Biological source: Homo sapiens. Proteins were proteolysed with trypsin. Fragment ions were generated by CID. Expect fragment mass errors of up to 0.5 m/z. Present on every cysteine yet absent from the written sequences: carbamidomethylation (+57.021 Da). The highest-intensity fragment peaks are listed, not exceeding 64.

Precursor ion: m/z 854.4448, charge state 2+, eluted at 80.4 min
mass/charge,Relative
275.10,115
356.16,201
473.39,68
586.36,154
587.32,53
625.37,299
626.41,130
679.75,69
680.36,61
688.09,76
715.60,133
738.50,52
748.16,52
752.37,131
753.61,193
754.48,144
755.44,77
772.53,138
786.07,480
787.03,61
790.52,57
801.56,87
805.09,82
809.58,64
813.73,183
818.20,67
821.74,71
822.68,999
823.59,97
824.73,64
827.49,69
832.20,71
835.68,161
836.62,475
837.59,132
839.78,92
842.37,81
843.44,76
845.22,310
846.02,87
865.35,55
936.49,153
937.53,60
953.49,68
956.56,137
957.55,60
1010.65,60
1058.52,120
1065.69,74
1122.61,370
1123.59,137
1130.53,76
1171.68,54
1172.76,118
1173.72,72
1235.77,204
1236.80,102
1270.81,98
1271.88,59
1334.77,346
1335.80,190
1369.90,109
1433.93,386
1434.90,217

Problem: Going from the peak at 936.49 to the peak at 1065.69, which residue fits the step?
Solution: Taking the difference yields 129.20, in agreement with glutamate (E), residue mass 129.04.

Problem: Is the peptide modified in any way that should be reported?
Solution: Yes, it carries oxidation on M11.

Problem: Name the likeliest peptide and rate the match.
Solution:
1. HHVVLGEALSM(+15.99)ETLR - 99%

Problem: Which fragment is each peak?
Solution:
m/z 275.10: b2
m/z 356.16: b3-H2O
m/z 473.39: b4
m/z 586.36: b5
m/z 587.32: b5 isotope
m/z 625.37: b6-H2O
m/z 626.41: b6-H2O isotope
m/z 752.37: y6
m/z 772.53: b7
m/z 786.07: y14^2+
m/z 845.22: precursor-H2O^2+
m/z 936.49: y8
m/z 937.53: y8 isotope
m/z 956.56: b9
m/z 957.55: b9 isotope
m/z 1065.69: y9
m/z 1122.61: y10
m/z 1123.59: y10 isotope
m/z 1235.77: y11
m/z 1236.80: y11 isotope
m/z 1334.77: y12
m/z 1335.80: y12 isotope
m/z 1433.93: y13
m/z 1434.90: y13 isotope

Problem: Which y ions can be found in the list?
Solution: y6, y8, y9, y10, y11, y12, y13 and y14.

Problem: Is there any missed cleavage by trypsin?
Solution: No.

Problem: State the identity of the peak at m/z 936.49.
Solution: The peak at m/z 936.49 is y8: the last 8 residues (ALSMETLR), charge 1+.